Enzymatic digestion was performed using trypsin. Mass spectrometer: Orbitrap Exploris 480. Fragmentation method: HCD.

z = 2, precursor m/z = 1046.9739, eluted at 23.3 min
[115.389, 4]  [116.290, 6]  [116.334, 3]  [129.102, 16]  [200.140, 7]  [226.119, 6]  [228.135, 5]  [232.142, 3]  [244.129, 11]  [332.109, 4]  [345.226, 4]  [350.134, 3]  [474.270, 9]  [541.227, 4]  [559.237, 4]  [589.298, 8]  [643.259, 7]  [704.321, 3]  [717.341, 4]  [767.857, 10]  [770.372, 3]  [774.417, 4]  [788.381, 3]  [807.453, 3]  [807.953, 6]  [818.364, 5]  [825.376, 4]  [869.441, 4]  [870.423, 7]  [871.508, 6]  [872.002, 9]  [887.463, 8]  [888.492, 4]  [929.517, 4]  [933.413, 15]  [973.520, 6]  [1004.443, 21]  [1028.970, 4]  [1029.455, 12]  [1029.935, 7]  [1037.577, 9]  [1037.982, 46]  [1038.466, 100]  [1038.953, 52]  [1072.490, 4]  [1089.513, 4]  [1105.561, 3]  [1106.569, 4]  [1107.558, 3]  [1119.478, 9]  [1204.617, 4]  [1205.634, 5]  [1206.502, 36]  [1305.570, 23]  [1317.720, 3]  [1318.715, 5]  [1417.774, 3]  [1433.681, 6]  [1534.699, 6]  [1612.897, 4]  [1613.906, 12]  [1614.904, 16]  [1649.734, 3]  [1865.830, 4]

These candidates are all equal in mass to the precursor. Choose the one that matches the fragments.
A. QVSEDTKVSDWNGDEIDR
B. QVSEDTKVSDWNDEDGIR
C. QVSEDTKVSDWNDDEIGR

Answer: C (QVSEDTKVSDWNDDEIGR).

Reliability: confident
Fragment assignments: 200.140 (a2); 228.135 (b2); 232.142 (y2); 332.109 (int(SED)); 345.226 (y3); 474.270 (y4); 541.227 (b5-H2O); 559.237 (b5); 589.298 (y5); 643.259 (b6-NH3); 704.321 (y6); 717.341 (y12++); 767.857 (y13++); 770.372 (b7-H2O); 788.381 (b7); 818.364 (y7); 825.376 (y14++); 869.441 (b8-H2O); 870.423 (b8-NH3); 887.463 (b8); 933.413 (y16++); 1004.443 (y8); 1037.982 (precursor-H2O++); 1038.466 (precursor-NH3++); 1072.490 (b10-NH3); 1089.513 (b10); 1119.478 (y9); 1206.502 (y10); 1305.570 (y11); 1433.681 (y12); 1534.699 (y13); 1649.734 (y14); 1865.830 (y16)